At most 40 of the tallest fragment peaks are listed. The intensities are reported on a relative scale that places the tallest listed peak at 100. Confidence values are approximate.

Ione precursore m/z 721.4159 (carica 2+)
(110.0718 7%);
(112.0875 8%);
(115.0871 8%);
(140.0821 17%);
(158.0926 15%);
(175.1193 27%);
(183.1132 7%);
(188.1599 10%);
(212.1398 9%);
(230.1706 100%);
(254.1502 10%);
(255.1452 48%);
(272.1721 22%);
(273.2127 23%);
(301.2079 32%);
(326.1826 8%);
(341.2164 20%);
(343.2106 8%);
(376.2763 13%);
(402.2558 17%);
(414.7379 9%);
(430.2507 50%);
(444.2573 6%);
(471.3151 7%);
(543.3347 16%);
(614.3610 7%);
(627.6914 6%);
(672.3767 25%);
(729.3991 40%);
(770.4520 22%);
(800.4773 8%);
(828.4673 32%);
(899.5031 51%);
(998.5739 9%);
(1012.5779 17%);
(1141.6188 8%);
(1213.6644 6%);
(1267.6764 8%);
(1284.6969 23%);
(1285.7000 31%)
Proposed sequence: (+229.16)-AELEGVAVTAPR
Match confidence: very high, 99%
Mods: a TMT 6/10/11-plex tag on the N-terminus | Monoisotopic mass: 1440.8139 Da | Mass error: +2.3 ppm | Cleavages seen: 11 of 11 | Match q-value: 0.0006 | Organism: Mus musculus
Marked peaks:
immonium R-NH3 112.0875
y1-NH3+ 158.0926
y1+ 175.1193
whole tag 230.1706
y2-NH3+ 255.1452
y2+ 272.1721
a1+ 273.2127
b1+ 301.2079
y3-NH3+ 326.1826
y3+ 343.2106
a2+ 402.2558
b2+ 430.2507
y4+ 444.2573
b3+ 543.3347
y6+ 614.3610
b4+ 672.3767
b5+ 729.3991
y8+ 770.4520
a6+ 800.4773
b6+ 828.4673
b7+ 899.5031
b8+ 998.5739
y10+ 1012.5779
y11+ 1141.6188

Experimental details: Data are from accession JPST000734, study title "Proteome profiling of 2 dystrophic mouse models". The sample comes from Mus musculus. The sample: strain: C57BL/6 background; material: tibialis anterior muscle; health: mixed: healthy and Duchenne muscular dystrophy models; time: 16 weeks of age; multiplexed genotypes: wild type, mdx, mdx52 (3 mice each); fraction: IEF fraction 46. Enzyme: trypsin. These are HCD spectra acquired on Q Exactive.